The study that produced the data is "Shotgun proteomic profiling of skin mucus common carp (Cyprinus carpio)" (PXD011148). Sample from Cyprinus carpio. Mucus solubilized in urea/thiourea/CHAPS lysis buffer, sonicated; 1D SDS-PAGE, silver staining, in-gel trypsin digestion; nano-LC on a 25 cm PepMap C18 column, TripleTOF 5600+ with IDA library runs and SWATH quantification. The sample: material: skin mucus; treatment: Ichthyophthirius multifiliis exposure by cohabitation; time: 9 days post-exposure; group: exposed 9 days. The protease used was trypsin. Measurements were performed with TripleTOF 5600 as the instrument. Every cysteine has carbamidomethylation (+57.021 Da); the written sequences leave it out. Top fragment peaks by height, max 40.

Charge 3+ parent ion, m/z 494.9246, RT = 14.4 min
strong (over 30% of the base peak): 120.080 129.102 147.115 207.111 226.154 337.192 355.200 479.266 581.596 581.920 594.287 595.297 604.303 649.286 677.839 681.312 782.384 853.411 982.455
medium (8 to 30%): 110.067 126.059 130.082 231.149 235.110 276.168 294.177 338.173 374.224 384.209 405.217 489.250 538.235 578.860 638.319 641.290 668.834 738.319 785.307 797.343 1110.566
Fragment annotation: y1 +K (147.12); y2 +F (294.18); y4 +GQ (479.27); y5 +D (594.29); y6 +S (681.31); y8 +AT (853.41); y9 +E (982.46); y11(2+) +PK (604.30); y12(2+) +F (677.84); b2 +KF (276.17); b11(2+) (595.30); b12(2+) +F (668.83); y1-H2O (129.10); y3-NH3 (405.22); p-NH3(3+) (489.25); int(PK) (226.15); int(PKE) (355.20); immonium F (120.08)
Call: KFPKEATSDGQFK, 99%
Modifications: none
Precursor error: +0.4 ppm
Matched intensity: 60%
Cleavages seen: 9 of 12
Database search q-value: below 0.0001
Stretches of unproven order: P3-K4, A6-T7, G10-Q11